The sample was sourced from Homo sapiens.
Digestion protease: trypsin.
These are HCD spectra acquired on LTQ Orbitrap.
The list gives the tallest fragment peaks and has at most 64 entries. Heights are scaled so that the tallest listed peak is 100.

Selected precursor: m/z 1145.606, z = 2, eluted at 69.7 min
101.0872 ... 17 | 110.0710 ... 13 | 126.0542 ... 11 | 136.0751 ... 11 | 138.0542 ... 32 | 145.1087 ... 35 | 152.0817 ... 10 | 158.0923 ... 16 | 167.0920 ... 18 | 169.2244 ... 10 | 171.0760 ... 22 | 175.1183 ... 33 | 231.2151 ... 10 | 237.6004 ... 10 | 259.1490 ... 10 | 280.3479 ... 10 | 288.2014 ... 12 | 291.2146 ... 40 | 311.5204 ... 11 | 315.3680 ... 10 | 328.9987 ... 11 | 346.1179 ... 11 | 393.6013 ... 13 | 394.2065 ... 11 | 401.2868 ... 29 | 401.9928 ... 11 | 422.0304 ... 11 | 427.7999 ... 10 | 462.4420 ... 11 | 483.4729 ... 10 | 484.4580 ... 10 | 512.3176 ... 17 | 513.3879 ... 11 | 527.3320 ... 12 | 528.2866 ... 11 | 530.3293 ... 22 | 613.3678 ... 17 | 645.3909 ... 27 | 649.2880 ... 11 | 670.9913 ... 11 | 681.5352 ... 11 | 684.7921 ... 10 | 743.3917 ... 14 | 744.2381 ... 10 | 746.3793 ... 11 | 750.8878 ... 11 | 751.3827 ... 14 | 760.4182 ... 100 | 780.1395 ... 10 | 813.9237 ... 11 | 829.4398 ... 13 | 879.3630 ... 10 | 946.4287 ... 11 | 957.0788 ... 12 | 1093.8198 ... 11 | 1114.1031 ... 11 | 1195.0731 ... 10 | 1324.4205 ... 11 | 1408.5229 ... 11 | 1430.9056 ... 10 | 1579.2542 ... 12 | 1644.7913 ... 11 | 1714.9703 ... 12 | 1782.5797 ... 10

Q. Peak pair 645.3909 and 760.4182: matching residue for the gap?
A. A residue mass of 115.0269, that of aspartate (D), matches the observed gap of 115.0273.

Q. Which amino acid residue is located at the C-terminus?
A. Residue: arginine (R).

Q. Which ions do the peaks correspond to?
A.
175.1183 → y1+ +R
288.2014 → y2+ +L
401.2868 → y3+ +I
530.3293 → y4+ +E
259.1490 → b1+ +[iTRAQ4plex]-N
645.3909 → b3+ +NK[iTRAQ4plex]
760.4182 → b4+ +D
750.8878 → b11++
158.0923 → y1-NH3+
512.3176 → y4-H2O+
613.3678 → y5-CH4SO+
743.3917 → b4-NH3+
829.4398 → b5-H2O+
110.0710 → immonium H
145.1087 → tag ion
751.3827 → b11++ M+1

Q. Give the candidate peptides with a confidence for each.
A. [iTRAQ4plex]-NNK[iTRAQ4plex]DSHSLTTNIM[Oxidation]EILR [0.99]

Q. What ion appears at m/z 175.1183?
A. The peak at m/z 175.1183 is y1+: the last residue (R), charge 1+.

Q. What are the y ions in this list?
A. y1, y2, y3 and y4.

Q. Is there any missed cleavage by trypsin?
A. Cleavage was missed after K3, for a total of 1.